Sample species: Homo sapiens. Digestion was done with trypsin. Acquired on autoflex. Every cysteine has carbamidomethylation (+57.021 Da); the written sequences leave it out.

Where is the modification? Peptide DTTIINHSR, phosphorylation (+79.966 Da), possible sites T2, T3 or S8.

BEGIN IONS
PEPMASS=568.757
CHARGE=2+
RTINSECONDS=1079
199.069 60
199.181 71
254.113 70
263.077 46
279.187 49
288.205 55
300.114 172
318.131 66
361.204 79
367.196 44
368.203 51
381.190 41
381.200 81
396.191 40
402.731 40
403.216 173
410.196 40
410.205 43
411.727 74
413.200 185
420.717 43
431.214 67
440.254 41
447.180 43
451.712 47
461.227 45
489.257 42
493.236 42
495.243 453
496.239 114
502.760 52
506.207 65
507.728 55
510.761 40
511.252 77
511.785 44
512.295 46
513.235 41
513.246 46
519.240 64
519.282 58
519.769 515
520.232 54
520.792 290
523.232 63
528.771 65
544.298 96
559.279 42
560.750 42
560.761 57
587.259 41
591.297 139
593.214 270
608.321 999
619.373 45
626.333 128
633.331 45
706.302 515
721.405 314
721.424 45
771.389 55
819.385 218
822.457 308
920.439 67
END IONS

S8 carries the modification: DTTIINHS[Phospho]R. When tested against y4 at 593.214, y5 at 706.302 and y6 at 819.385, the placement at S8 holds and the placement at T3 does not. y4 at 593.214, y5 at 706.302 and y6 at 819.385 can be explained by S8 but not by T2.

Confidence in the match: 0.99
Assignments:
  593.214 y4
  706.302 y5
  819.385 y6
  410.196 y6(2+)
  920.439 y7
  511.252 y8(2+)
  318.131 b3
  431.214 b4
  544.298 b5
  381.200 y3-H3PO4
  495.243 y4-H3PO4
  608.321 y5-H3PO4
  721.405 y6-H3PO4
  361.204 y6-H3PO4(2+)
  822.457 y7-H3PO4
  411.727 y7-H3PO4(2+)
  451.712 y7-H2O(2+)
  199.069 b2-H2O
  300.114 b3-H2O
  413.200 b4-H2O
  519.769 precursor-H3PO4(2+)